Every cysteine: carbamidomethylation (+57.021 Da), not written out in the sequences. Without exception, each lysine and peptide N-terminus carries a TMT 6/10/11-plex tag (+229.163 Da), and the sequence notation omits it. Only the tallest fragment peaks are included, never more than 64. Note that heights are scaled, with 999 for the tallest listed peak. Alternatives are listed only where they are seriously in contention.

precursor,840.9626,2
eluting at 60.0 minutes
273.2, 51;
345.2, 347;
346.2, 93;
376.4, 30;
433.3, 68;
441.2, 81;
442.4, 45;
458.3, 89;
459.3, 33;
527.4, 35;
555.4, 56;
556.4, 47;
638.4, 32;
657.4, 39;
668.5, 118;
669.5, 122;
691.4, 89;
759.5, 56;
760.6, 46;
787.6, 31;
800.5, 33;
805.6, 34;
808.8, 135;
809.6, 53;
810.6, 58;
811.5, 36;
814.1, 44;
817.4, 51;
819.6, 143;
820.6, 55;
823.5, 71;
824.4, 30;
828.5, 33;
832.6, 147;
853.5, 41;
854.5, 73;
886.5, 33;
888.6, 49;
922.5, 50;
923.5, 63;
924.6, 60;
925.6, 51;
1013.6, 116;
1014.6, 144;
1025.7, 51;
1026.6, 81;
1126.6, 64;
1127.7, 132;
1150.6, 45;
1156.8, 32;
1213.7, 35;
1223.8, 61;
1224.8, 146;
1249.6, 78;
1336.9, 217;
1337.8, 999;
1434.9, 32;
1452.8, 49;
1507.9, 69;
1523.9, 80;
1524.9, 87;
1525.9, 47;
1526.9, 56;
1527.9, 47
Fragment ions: 458.3 is y4, 668.5 is y6 +PL, 853.5 is y8 +GQ, 1025.7 is y10 +TA, 1126.6 is y11 +T, 1336.9 is y13 +PI, 345.2 is b1 +D, 555.4 is b3 +PI, 828.5 is b6 +TTA, 1013.6 is b8 +GQ, 1223.8 is b10 +PL, 441.2 is y4-NH3, 638.4 is b4-H2O, 810.6 is b6-H2O, 527.4 is a3, 800.5 is a6, 459.3 is y4 13C
Possible identities:
  DPITTAGQPLPGER [firm, 99%]
PTMs: only the fixed ones
Elemental formula: C70[13C]4H122N19[15N]O24
Theoretical neutral mass: 1679.9045 Da
Matched intensity: 27%
Bond coverage: 6 of 13
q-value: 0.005
Taxon: Homo sapiens

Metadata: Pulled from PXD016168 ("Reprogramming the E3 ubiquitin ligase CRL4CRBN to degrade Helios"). The sample was sourced from Homo sapiens. Sample conditions: run type: fraction series; strain: Jurkat; material: cells; health: T-cell acute lymphoblastic leukemia cell line; time: 4 hours; tmt channels: vehicle (DMSO) x3, ALV1 1 µM, ALV2 1 µM; fraction: 17. The digestion used trypsin. Peptides were fragmented with CID and the spectra were recorded on Orbitrap Fusion Lumos. Low-resolution MS/MS; allow 0.5 m/z on fragment masses.